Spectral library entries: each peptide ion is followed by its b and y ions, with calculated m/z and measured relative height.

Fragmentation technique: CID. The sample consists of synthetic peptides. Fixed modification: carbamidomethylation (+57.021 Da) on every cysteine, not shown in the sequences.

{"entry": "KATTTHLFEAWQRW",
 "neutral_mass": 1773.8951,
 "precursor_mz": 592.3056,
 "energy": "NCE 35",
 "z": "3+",
 "peakList": [[200.139, 1, "b2"], [205.097, 1, "y1"], [320.674, 14, "b6++"], [338.172, 4, "y4++"], [361.198, 11, "y2"], [373.690, 2, "y5++"], [377.216, 14, "b7++"], [402.235, 2, "b4"], [438.212, 4, "y6++"], [450.751, 26, "b8++"], [489.257, 26, "y3"], [503.282, 8, "b5"], [511.746, 9, "y7++"], [515.272, 39, "b9++"], [550.790, 45, "b10++"], [568.288, 12, "y8++"], [636.817, 6, "y9++"], [640.341, 30, "b6"], [643.830, 19, "b11++"], [675.336, 48, "y4"], [687.341, 5, "y10++"], [707.859, 6, "b12++"], [737.865, 6, "y11++"], [746.373, 48, "y5"], [753.425, 14, "b7"], [785.910, 30, "b13++"], [788.389, 46, "y12++"], [823.907, 100, "y13++"], [875.416, 44, "y6"], [900.494, 2, "b8"], [1022.484, 39, "y7"], [1029.536, 1, "b9"], [1100.573, 2, "b10"], [1135.568, 8, "y8"]]}

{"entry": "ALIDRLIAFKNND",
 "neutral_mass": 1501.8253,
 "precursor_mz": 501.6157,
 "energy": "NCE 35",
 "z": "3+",
 "peakList": [[185.128, 6, "b2"], [298.213, 1, "b3"], [319.151, 2, "y5++"], [341.716, 6, "b6++"], [354.669, 6, "y6++"], [398.258, 12, "b7++"], [411.211, 3, "y7++"], [433.777, 9, "b8++"], [490.226, 7, "y4"], [569.341, 2, "b5"], [603.317, 16, "y10++"], [628.380, 1, "b11++"], [637.294, 11, "y5"], [659.859, 100, "y11++"], [682.425, 13, "b6"], [685.401, 6, "b12++"], [708.331, 26, "y6"], [716.401, 2, "y12++"], [795.509, 3, "b7"], [821.415, 1, "y7"], [866.546, 1, "b8"]]}

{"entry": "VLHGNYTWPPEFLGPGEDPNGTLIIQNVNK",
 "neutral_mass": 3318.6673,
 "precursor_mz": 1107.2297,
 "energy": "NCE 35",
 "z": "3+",
 "peakList": [[521.283, 1, "b5"], [602.326, 6, "y5"], [655.875, 5, "y12++"], [684.346, 1, "b6"], [713.388, 4, "y13++"], [715.410, 7, "y6"], [777.910, 4, "y14++"], [785.394, 2, "b7"], [806.420, 3, "y15++"], [828.494, 7, "y7"], [854.928, 19, "b15++"], [883.438, 21, "b16++"], [940.000, 11, "y18++"], [941.578, 2, "y8"], [947.960, 2, "b17++"], [971.473, 52, "b8"], [1005.473, 4, "b18++"], [1013.534, 7, "y19++"], [1042.625, 3, "y9"], [1054.000, 6, "b19++"], [1068.526, 4, "b9"], [1078.055, 4, "y20++"], [1099.647, 3, "y10"], [1126.582, 5, "y21++"], [1175.108, 100, "y22++"], [1246.598, 5, "b23++"], [1268.148, 4, "y23++"], [1294.621, 9, "b11"], [1303.140, 4, "b24++"], [1310.743, 13, "y12"], [1359.682, 4, "b25++"], [1400.203, 2, "y25++"], [1425.770, 8, "y13"], [1441.690, 5, "b12"], [1530.267, 3, "b28++"], [1554.812, 10, "y14"], [1587.288, 3, "b29++"], [1611.795, 4, "b14"], [1708.848, 2, "b15"], [1765.870, 6, "b16"]]}

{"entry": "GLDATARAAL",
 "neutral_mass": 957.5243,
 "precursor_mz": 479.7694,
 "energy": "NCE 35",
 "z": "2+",
 "peakList": [[171.113, 7, "b2"], [203.139, 6, "y2"], [274.176, 5, "y3"], [286.140, 12, "b3"], [357.177, 17, "b4"], [378.704, 10, "b8++"], [394.717, 4, "y8++"], [414.222, 100, "b9++"], [430.277, 15, "y4"], [451.259, 2, "y9++"], [458.225, 22, "b5"], [501.314, 33, "y5"], [529.262, 5, "b6"], [602.362, 34, "y6"], [673.399, 12, "y7"], [685.363, 13, "b7"], [756.400, 16, "b8"], [788.426, 26, "y8"], [827.437, 49, "b9"]]}

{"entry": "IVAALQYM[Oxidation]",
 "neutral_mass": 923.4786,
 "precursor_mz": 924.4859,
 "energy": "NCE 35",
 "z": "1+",
 "peakList": [[284.197, 2, "b3"], [329.117, 12, "y2"], [355.234, 15, "b4"], [457.175, 20, "y3"], [468.318, 28, "b5"], [570.259, 26, "y4"], [596.377, 68, "b6"], [641.296, 31, "y5"], [712.333, 44, "y6"], [759.440, 100, "b7"], [811.402, 10, "y7"]]}